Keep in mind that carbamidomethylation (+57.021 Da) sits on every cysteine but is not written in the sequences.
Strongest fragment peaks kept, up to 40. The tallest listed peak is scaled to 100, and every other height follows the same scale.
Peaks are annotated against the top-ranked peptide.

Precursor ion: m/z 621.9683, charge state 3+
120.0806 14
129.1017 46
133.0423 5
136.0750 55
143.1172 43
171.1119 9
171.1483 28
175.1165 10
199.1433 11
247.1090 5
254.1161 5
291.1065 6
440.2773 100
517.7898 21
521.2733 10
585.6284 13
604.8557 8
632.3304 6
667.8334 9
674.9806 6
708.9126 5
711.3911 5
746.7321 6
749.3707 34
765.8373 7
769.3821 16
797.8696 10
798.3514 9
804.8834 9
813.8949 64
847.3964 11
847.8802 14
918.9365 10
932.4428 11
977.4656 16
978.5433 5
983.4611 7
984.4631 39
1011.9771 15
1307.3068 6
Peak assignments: immonium F 120.0806, y1-H2O 129.1017, immonium C(cam) 133.0423, immonium Y 136.0750, a2 143.1172, b2 171.1119, y4 521.2733, y6 769.3821, y12²⁺ 797.8696, y13²⁺ 847.3964, b8 932.4428
First choice: GIVM(ox)EKEEYFTCITK (90%)
Modifications: oxidation on M4 | Error: +2.0 ppm | Explained intensity: 32% | Cleavages seen: 5 of 14 | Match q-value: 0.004 | Taxon: Caenorhabditis elegans | Precursor neutral mass: 1862.883 Da

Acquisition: The sample originates from Caenorhabditis elegans. The sample: material: embryos; treatment: heat stress (26 °C); extract: GFP-Trap immunoprecipitation. The enzyme used for digestion was trypsin. Fragmentation: HCD; instrument: Orbitrap Exploris 480.